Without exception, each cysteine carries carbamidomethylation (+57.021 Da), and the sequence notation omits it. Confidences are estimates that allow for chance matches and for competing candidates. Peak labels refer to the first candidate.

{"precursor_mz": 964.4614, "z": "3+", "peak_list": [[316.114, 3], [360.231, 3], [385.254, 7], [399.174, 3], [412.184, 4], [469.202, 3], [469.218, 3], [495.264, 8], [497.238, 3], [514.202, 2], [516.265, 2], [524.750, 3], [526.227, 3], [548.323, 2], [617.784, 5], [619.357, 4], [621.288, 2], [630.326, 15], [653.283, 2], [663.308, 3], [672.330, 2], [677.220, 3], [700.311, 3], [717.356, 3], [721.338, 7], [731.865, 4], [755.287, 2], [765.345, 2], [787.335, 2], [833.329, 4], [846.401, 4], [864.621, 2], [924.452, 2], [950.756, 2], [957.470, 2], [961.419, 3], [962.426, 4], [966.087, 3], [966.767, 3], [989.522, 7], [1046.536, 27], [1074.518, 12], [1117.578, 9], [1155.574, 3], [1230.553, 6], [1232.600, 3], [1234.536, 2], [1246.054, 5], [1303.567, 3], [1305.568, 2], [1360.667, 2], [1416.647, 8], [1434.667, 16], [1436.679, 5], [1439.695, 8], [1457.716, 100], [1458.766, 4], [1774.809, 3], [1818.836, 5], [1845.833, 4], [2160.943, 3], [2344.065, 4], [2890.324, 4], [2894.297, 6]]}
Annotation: y3 at 385.25; y4 at 548.32; y5 at 619.36; y8 at 989.52; y8++ at 495.26; y9 at 1046.54; y10 at 1117.58; y11 at 1232.60; y12 at 1360.67; y13 at 1457.72; b5 at 630.33; b6 at 717.36; b7 at 846.40; b8 at 961.42; b9 at 1074.52; b10 at 1234.54; b10++ at 617.78; b12 at 1434.67; b15 at 1774.81; b16 at 1845.83; b21 at 2344.07; y12-NH3++ at 672.33; y13-H2O at 1439.70; y17-NH3++ at 957.47; b11-H2O at 1303.57; b12-H2O at 1416.65; internal PQDA at 412.18; internal PQDAG at 469.20
Call: KCLDLSEDICSLPQDAGPCLAYLPR
How sure: 99%
Lower-ranked matches: none in contention
Molecular formula: C123H199N33O41S3 | Monoisotopic mass: 2890.3663 Da | Mass error: -1.4 ppm | Backbone bonds with an ion: 15 of 24 | Source protein: WAP four-disulfide core domain protein 6B (Wfdc6b, F6ULY1) | Location: 79-103 | Observed mass: 2890.362 Da | Residues the ladder does not order: K1-L5, S11-L12, P18-L20, L23-R25

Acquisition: Sampled organism(s): Mus musculus. Sample details: material: sperm from caudal epididymis; time: 8 weeks old; multiplexed genotypes: Tmem232 knockout and wild type. The peptides result from digestion with trypsin. MS instrument: timsTOF Pro. Note that fragments of known charge are reported as if singly charged.